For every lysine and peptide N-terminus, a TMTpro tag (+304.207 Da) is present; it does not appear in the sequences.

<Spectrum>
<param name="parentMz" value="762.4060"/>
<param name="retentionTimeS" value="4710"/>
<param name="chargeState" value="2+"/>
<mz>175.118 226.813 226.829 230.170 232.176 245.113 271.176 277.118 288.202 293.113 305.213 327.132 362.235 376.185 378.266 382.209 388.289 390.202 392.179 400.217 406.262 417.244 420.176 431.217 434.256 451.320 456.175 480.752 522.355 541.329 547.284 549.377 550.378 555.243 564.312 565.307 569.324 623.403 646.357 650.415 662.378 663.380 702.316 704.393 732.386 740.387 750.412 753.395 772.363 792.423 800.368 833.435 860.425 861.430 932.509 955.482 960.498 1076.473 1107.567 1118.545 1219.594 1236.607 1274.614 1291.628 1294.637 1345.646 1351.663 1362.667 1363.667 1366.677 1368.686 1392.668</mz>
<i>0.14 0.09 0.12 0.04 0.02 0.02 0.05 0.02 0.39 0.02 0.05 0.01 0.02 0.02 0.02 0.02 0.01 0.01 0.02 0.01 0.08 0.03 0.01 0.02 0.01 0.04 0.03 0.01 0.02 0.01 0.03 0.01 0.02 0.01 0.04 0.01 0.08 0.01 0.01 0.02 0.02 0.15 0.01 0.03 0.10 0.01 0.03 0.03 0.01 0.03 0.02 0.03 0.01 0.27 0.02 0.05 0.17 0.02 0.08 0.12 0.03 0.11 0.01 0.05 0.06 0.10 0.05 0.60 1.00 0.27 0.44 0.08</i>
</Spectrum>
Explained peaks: {"175.12": "y(1)+ +R", "288.20": "y(2)+ +I", "417.24": "y(3)+ +E", "564.31": "y(4)+ +F", "663.38": "y(5)+ +V", "792.42": "y(6)+ +E", "955.48": "y(7)+ +Y", "1118.55": "y(8)+ +Y", "406.26": "b(1)+ +T", "569.32": "b(2)+ +Y", "732.39": "b(3)+ +Y", "861.43": "b(4)+ +E", "960.50": "b(5)+ +V", "1107.57": "b(6)+ +F", "1236.61": "b(7)+ +E", "271.18": "y(2)-NH3+", "400.22": "y(3)-NH3+", "547.28": "y(4)-NH3+", "646.36": "y(5)-NH3+", "378.27": "a(1)+", "541.33": "a(2)+", "704.39": "a(3)+", "833.44": "a(4)+", "753.40": "precursor-H2O++", "376.19": "internal EVF", "390.20": "internal FEI", "392.18": "internal YEV", "456.18": "internal YYE", "555.24": "internal YYEV", "305.21": "whole tag"}
Potential peptides:
1) TYYEVFEIR - 0.99
Modified residues: only the fixed ones
Formula: C66[13C]7H107N13[15N]2O20
Mass error: -1.2 ppm
Bond coverage: 8 of 8
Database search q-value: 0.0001
Taxon: Bdellovibrio bacteriovorus
Precursor neutral mass: 1522.797 Da

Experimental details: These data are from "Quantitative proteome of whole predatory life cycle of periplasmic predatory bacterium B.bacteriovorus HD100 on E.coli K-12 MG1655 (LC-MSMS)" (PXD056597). The biological material was derived from Bdellovibrio bacteriovorus HD100. Recorded for this sample: strain: HD100 and K-12 MG1655; material: cell pellet; genotype: wild type; medium: Ca/HEPES buffer. Enzyme: trypsin. For these measurements the instrument was Orbitrap Fusion Lumos.